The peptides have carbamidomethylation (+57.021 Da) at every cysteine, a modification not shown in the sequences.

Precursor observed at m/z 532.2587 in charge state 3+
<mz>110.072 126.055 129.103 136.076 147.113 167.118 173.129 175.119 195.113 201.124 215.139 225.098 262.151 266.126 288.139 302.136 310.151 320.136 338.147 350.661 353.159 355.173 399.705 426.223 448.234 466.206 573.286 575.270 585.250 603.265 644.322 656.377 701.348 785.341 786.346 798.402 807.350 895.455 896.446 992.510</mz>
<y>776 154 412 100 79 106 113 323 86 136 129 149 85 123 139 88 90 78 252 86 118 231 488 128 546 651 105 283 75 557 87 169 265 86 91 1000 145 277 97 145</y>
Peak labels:
- 175.119: y1
- 426.223: y3
- 573.286: y4
- 644.322: y5
- 701.348: y6
- 798.402: y7
- 399.705: y7^2
- 895.455: y8
- 448.234: y8^2
- 992.510: y9
- 338.147: b3
- 466.206: b4
- 603.265: b5
- 302.136: b5^2
- 350.661: b6^2
- 320.136: b3-H2O
- 585.250: b5-H2O
- 310.151: a3
- 575.270: a5
- 167.118: internal-PP-CO
- 195.113: internal-PP
- 225.098: internal-SH
- 266.126: internal-HQ
- 353.159: internal-SHQ
- 110.072: imm(H)
Candidate: [+42.0106]-ASHQHPPPGAFHNR - 99%
Modifications: acetylation on the N-terminus
Molecular formula: C70H99N25O19
Monoisotopic mass: 1593.7549 Da
Precursor mass error: -0.4 ppm
Explained intensity: 76%
Protein: Aminotransferase (NCU03500, F5HES1)
Protein positions: 2-15
Taxon: Neurospora crassa
Precursor neutral mass: 1593.754 Da

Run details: Sample: Neurospora crassa. Recorded for this sample: strain: FGSC 2489; genotype: wild type; medium: Vogel's salts, pre-grown on 2% sucrose; treatment: cellobiose; dose: 0.5%; time: 2 minute. Digestion protease: trypsin. Run on Q Exactive.